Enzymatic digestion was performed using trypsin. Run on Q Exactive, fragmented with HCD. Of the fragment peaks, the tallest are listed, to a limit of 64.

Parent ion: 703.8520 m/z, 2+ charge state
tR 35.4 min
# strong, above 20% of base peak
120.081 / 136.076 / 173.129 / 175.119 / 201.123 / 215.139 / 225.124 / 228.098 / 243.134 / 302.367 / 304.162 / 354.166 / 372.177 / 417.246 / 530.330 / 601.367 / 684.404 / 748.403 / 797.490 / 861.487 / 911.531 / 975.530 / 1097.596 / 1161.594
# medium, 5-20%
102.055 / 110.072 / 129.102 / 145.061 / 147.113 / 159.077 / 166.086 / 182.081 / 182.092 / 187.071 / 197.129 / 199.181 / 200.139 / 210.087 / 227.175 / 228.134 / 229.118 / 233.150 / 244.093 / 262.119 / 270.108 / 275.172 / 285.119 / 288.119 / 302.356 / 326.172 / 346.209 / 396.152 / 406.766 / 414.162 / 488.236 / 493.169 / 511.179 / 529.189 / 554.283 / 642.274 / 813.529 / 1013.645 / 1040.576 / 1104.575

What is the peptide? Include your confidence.
GSTGENLM(+15.99)ALLER
Probability correct: 99%

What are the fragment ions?
y1 175.119
y2 304.162
y3 417.246
y4 530.330
y5 601.367
y6 748.403
y7 861.487
y8 975.530
y9 1104.575
y10 1161.594
b2 145.061
y6-CH4SO 684.404
y7-CH4SO 797.490
y8-CH4SO 911.531
y9-CH4SO 1040.576
y10-CH4SO 1097.596
b3-H2O 228.098
b4-H2O 285.119
b5-H2O 414.162
b6-NH3 529.189
b7-NH3 642.274
int TG 159.077
int GE 187.071
int LL-CO 199.181
int NL-CO 200.139
int LE-CO 215.139
int LE-H2O 225.124
int LL 227.175
int NL 228.134
int LE 243.134
int EN 244.093
int TGE-H2O 270.108
int TGE 288.119
imm(E) 102.055